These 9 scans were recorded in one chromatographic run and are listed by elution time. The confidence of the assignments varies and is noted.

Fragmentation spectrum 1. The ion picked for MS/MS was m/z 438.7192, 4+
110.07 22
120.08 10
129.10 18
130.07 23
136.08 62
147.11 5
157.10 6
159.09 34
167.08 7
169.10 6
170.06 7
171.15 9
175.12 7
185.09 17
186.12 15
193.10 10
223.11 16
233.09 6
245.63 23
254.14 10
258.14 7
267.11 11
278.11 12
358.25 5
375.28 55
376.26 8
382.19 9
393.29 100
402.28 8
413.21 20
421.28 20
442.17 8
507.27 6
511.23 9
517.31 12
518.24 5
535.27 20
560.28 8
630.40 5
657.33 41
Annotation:
147.11	y1 +K
413.21	y3 +HE
560.28	y4 +F
657.33	y5 +P
186.12	b2 +KG
535.27	b4 +YW
129.10	y1-H2O
258.14	y2-H2O
169.10	b2-NH3
518.24	b4-NH3
507.27	a4
382.19	internal PFH
511.23	internal PFHE
110.07	imm. H
120.08	imm. F
136.08	imm. Y
159.09	imm. W
Ranked matches:
- KGYWPSYNVPFHEK (prob. 90%)
Chemical formula: C85H114N20O21
Cleavages seen: 6 of 13

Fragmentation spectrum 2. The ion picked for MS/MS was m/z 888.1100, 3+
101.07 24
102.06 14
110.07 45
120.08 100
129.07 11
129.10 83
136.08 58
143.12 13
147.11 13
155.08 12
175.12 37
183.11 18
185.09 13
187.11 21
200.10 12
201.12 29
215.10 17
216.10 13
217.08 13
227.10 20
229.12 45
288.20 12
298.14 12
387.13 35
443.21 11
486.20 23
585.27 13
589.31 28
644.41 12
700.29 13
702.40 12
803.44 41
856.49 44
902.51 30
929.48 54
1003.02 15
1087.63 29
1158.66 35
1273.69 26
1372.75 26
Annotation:
175.12	y1 +R
589.31	y5
702.40	y6 +L
803.44	y7 +T
902.51	y8 +V
1087.63	y10 +GK
1158.66	y11 +A
1273.69	y12 +D
1372.75	y13 +V
929.48	y17²⁺
1003.02	y18²⁺ +F
229.12	b2 +ID
443.21	b4 +VD
201.12	a2
129.07	internal AG
187.11	internal DV-CO
215.10	internal DV
216.10	internal TN
217.08	internal DT
227.10	internal PE
387.13	internal PEC[Carbamidomethyl]
486.20	internal PEC[Carbamidomethyl]V
585.27	internal PEC[Carbamidomethyl]VV
700.29	internal PEC[Carbamidomethyl]VVD
101.07	imm. Q
102.06	imm. E
120.08	imm. F
Ranked matches:
- IDVDTNFPEC[Carbamidomethyl]VVDAGKVTLGTQQR (prob. 99%)
Chemical formula: C113H184N32O40S
Cleavages seen: 13 of 23

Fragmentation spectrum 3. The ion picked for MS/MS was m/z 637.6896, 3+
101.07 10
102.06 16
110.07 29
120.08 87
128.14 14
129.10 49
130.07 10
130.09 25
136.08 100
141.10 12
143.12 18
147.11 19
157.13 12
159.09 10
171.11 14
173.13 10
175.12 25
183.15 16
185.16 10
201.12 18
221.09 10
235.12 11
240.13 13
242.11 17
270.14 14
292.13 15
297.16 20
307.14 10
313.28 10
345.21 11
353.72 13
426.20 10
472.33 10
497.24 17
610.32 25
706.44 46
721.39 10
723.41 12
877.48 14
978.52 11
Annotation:
147.11	y1 +K
721.39	y6
877.48	y8 +GV
978.52	y9 +T
297.16	b3 +PAQ
426.20	b4 +E
497.24	b5 +A
610.32	b6 +L
723.41	b7 +L
129.10	y1-H2O
130.09	y1-NH3
141.10	a2
101.07	imm. Q
102.06	imm. E
120.08	imm. F
Ranked matches:
- PAQEALLLPTGVFQVAEK (prob. 99%)
Chemical formula: C88H143N21O26
Cleavages seen: 9 of 17

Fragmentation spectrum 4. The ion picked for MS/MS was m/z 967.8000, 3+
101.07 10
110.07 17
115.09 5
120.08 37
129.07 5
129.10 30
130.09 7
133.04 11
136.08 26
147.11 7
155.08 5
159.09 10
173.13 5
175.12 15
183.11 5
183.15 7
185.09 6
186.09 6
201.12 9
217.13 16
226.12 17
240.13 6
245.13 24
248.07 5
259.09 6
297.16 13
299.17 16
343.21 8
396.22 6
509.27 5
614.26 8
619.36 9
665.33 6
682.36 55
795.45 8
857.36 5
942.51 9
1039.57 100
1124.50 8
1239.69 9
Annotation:
175.12	y1 +R
343.21	y3 +PA
682.36	y6 +PQN
795.45	y7 +I
942.51	y8 +F
1039.57	y9 +P
1239.69	y11 +SI
186.09	b2 +QG
299.17	b3 +L
665.33	y6-NH3
509.27	b5-H2O
1124.50	b11-NH3
101.07	a1
129.07	internal GA
173.13	internal SL-CO
183.11	internal SL-H2O
201.12	internal SL
217.13	internal PF-CO
226.12	internal PQ
245.13	internal PF
248.07	internal C[Carbamidomethyl]S
110.07	imm. H
120.08	imm. F
133.04	imm. C(cam)
136.08	imm. Y
Ranked matches:
- QGLLDAYHDGAC[Carbamidomethyl]C[Carbamidomethyl]SLSIPFIPQNPAR with an M+1 precursor (prob. 90%)
Chemical formula: C126H194N36O39S2
Cleavages seen: 9 of 25

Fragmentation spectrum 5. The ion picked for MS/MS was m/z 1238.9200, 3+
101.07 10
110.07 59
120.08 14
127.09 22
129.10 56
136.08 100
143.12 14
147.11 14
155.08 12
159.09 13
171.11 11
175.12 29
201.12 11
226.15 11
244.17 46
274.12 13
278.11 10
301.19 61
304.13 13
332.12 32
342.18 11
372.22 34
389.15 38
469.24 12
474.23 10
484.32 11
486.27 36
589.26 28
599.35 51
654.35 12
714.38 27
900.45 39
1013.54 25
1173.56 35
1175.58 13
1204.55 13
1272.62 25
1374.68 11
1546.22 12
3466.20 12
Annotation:
147.11	y1 +K
244.17	y2 +P
301.19	y3 +G
372.22	y4 +A
486.27	y5 +N
599.35	y6 +I
714.38	y7 +D
900.45	y8 +W
1013.54	y9 +L
1173.56	y10 +C[Carbamidomethyl]
129.10	y1-H2O
226.15	y2-H2O
469.24	y5-NH3
332.12	b3-H2O
389.15	b4-H2O
589.26	b6-H2O
127.09	internal GP-CO
143.12	internal GL-CO
155.08	internal GP
171.11	internal GL
201.12	internal LS
274.12	internal SW
278.11	internal GYG
110.07	imm. H
136.08	imm. Y
159.09	imm. W
Ranked matches:
- EGYGLSWNSNLSGHLLSASDDHTVC[Carbamidomethyl]LWDINAGPK with an M+1 precursor (prob. 85%)
Chemical formula: C162H241N45O54S
Cleavages seen: 10 of 33

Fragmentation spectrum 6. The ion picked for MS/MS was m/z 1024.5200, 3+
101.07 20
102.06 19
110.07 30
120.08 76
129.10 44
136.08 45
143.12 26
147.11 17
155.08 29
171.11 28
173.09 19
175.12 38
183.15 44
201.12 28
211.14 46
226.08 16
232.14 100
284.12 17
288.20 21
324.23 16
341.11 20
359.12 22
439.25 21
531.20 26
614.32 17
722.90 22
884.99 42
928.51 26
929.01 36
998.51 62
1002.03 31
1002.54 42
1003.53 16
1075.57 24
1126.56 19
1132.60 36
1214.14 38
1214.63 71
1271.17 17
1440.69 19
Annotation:
175.12	y1 +R
232.14	y2 +G
614.32	y6
722.90	y13²⁺
884.99	y16²⁺ +PLN
928.51	y17²⁺ +S
1002.03	y18²⁺ +F
1075.57	y19²⁺ +F
1132.60	y20²⁺ +N
1214.14	y21²⁺ +Y
173.09	b2 +AT
531.20	b5 +END
155.08	b2-H2O
284.12	b3-H2O
143.12	internal IG-CO
171.11	internal IG
183.15	internal PL-CO
211.14	internal PL
341.11	internal END-H2O
359.12	internal END
102.06	imm. E
110.07	imm. H
120.08	imm. F
136.08	imm. Y
929.01	y17²⁺+i
1002.54	y18²⁺+i
Ranked matches:
- ATENDIYNFFSPLNPVRVHIEIGPDGR with an M+1 precursor (prob. 90%)
Chemical formula: C138H208N38O42
Cleavages seen: 12 of 26

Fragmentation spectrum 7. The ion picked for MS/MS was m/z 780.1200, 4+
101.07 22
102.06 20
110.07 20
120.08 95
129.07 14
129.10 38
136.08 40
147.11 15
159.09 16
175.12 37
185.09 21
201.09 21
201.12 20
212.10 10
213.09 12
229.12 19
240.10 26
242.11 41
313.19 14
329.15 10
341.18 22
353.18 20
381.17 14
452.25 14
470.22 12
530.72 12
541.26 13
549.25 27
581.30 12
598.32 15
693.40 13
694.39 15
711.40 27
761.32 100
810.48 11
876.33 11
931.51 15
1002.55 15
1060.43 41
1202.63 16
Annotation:
175.12	y1 +R
549.25	y4 +C[Carbamidomethyl]VD
761.32	y6 +PD
381.17	y6²⁺
1060.43	y9 +PSD
530.72	y9²⁺
598.32	b5
711.40	b6 +L
810.48	b7 +V
240.10	b2-NH3
353.18	b3-NH3
452.25	b4-NH3
581.30	b5-NH3
693.40	b6-H2O
694.39	b6-NH3
101.07	a1
185.09	internal PS
201.09	internal AE
201.12	internal VE-CO
212.10	internal NP
213.09	internal DP
229.12	internal VE
329.15	internal AEQ
102.06	imm. E
120.08	imm. F
Ranked matches:
- QQLVELVAEQADLEQTFNPSDPDC[Carbamidomethyl]VDR with an M+1 precursor (prob. 90%)
Chemical formula: C131H206N36O50S
Cleavages seen: 7 of 26

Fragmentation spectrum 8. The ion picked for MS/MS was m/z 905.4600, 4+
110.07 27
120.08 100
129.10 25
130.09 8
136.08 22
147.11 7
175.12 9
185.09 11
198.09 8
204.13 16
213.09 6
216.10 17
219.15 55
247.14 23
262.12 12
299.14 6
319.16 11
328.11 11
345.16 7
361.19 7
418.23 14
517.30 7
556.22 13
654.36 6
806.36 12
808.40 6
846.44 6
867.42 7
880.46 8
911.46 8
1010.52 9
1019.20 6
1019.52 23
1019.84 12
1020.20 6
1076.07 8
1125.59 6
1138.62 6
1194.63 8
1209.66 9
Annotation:
147.11	y1 +K
204.13	y2 +G
319.16	y3 +D
418.23	y4 +V
517.30	y5 +V
654.36	y6 +H
911.46	y8 +EQ
1010.52	y9 +V
1138.62	y10 +K
1209.66	y11 +A
1019.52	y18²⁺
1076.07	y19²⁺ +I
1125.59	y20²⁺ +V
1019.20	y27³⁺
247.14	b2 +VF
361.19	b3 +N
129.10	y1-H2O
130.09	y1-NH3
219.15	a2
185.09	internal PD-CO
198.09	internal NT-H2O
213.09	internal PD
216.10	internal NT
262.12	internal FN
328.11	internal PDD
556.22	internal PDDLD
110.07	imm. H
120.08	imm. F
136.08	imm. Y
Ranked matches:
- VFNTTPDDLDLHVIYDVSHNIAKVEQHVVDGK with an M+1 precursor (prob. 80%)
- VFN[Deamidated]TTPDDLDLHVIYDVSHNIAKVEQHVVDGK (prob. 5%)

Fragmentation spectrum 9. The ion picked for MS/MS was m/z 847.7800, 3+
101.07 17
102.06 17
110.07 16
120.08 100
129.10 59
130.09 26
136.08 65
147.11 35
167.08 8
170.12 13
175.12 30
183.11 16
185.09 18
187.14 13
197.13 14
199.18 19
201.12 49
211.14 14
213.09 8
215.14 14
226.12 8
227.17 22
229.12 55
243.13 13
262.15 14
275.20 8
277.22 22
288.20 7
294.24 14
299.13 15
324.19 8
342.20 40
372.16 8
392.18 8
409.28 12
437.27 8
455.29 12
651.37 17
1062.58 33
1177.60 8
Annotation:
147.11	y1 +K
187.14	y3²⁺ +LI
651.37	y5 +YD
1062.58	y9
1177.60	y10 +D
229.12	b2 +EV
342.20	b3 +L
455.29	b4 +I
129.10	y1-H2O
130.09	y1-NH3
324.19	b3-H2O
437.27	b4-H2O
102.06	a1
201.12	a2
167.08	internal PS-H2O
185.09	internal PS
197.13	internal LT-H2O
199.18	internal LI-CO
213.09	internal DP
215.14	internal LT
227.17	internal LI
299.13	internal PSN
392.18	internal IYD
120.08	imm. F
136.08	imm. Y
Ranked matches:
- EVLIIFSSLTTC[Carbamidomethyl]DPSNIYDLIK (prob. 90%)
Chemical formula: C115H185N25O37S
Cleavages seen: 8 of 21

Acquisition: Sample origin: Homo sapiens. Sample details: material: peripheral blood mononuclear cells; treatment: untreated control; extract: nuclear proteins; method: Q Exactive LC-MS/MS. Digestion of the proteins employed trypsin. Method used for fragmentation: HCD.